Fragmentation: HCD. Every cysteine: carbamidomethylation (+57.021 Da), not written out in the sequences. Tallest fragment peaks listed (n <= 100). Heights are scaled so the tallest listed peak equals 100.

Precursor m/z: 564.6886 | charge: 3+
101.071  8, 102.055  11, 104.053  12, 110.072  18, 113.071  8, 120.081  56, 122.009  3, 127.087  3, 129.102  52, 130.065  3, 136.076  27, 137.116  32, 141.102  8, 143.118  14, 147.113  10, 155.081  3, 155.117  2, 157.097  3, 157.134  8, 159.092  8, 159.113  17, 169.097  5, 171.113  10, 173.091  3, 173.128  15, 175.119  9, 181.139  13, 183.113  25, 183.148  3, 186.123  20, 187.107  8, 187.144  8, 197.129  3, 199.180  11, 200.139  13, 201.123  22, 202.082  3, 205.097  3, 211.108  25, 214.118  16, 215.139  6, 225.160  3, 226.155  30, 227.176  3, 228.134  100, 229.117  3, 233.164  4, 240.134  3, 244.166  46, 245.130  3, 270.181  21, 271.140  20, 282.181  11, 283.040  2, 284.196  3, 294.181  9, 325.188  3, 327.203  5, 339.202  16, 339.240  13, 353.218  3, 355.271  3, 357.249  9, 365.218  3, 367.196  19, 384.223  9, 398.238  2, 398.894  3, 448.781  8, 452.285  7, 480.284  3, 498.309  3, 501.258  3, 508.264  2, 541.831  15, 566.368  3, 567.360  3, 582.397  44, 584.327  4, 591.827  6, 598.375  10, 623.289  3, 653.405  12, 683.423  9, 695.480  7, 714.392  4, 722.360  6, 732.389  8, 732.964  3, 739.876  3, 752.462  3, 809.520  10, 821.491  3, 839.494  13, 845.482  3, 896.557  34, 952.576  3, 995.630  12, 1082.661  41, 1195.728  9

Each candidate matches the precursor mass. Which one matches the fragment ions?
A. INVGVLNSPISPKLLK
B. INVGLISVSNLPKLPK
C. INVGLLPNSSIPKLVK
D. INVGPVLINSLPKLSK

B, i.e. INVGLISVSNLPKLPK.

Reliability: confident
Annotation:
m/z 228.134: b2
m/z 129.102: y1-H2O
m/z 244.166: y2
m/z 582.397: y5
m/z 1082.661: y10
m/z 896.557: y8
m/z 226.155: y2-H2O
m/z 211.108: b2-NH3
m/z 270.181: internal VGL
m/z 271.140: internal NVG
m/z 367.196: b4-NH3
m/z 541.831: y10^2
m/z 339.240: y3-H2O
m/z 200.139: a2
m/z 995.630: y9
m/z 147.113: y1
m/z 598.375: y11^2
m/z 809.520: y7
m/z 683.423: y13^2
m/z 1195.728: y11
m/z 384.223: b4
m/z 357.249: y3
m/z 448.781: y8^2
m/z 695.480: y6
m/z 327.203: b3
m/z 325.188: internal NLP
m/z 284.196: internal GLI
m/z 480.284: b5-NH3
m/z 732.964: y14^2